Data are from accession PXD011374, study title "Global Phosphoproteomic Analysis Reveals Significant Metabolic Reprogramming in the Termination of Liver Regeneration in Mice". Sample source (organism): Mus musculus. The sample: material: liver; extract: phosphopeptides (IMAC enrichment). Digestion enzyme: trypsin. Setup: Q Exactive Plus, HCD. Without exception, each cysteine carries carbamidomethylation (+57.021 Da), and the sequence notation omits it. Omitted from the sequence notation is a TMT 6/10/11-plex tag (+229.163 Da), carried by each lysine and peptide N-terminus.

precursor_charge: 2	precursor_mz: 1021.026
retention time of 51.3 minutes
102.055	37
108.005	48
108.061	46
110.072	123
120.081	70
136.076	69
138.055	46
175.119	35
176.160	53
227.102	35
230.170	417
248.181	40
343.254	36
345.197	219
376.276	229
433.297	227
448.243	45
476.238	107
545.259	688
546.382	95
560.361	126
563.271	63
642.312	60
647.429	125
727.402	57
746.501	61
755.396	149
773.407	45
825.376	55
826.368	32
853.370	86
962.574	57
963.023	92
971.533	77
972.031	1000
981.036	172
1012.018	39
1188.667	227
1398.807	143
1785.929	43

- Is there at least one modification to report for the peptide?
  Yes, it is modified: phosphorylation on S3.

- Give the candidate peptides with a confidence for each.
  DMS[Phospho]PLPESEVTLGK, 99%

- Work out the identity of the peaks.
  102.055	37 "E immonium"
108.005	48 "unassigned"
108.061	46 "unassigned"
110.072	123 "unassigned"
120.081	70 "unassigned"
136.076	69 "unassigned"
138.055	46 "unassigned"
175.119	35 "unassigned"
176.160	53 "unassigned"
227.102	35 "internal PE"
230.170	417 "intact tag"
248.181	40 "unassigned"
343.254	36 "unassigned"
345.197	219 "b1"
376.276	229 "y1"
433.297	227 "y2"
448.243	45 "a2"
476.238	107 "b2"
545.259	688 "b3-H3PO4"
546.382	95 "y3"
560.361	126 "unassigned"
563.271	63 "unassigned"
642.312	60 "b4-H3PO4"
647.429	125 "y4"
727.402	57 "unassigned"
746.501	61 "y5"
755.396	149 "b5-H3PO4"
773.407	45 "unassigned"
825.376	55 "a5"
826.368	32 "unassigned"
853.370	86 "b5"
962.574	57 "y7"
963.023	92 "unassigned"
971.533	77 "unassigned"
972.031	1000 "p-H3PO4²⁺"
981.036	172 "unassigned"
1012.018	39 "p-H2O²⁺"
1188.667	227 "y9"
1398.807	143 "y11"
1785.929	43 "unassigned"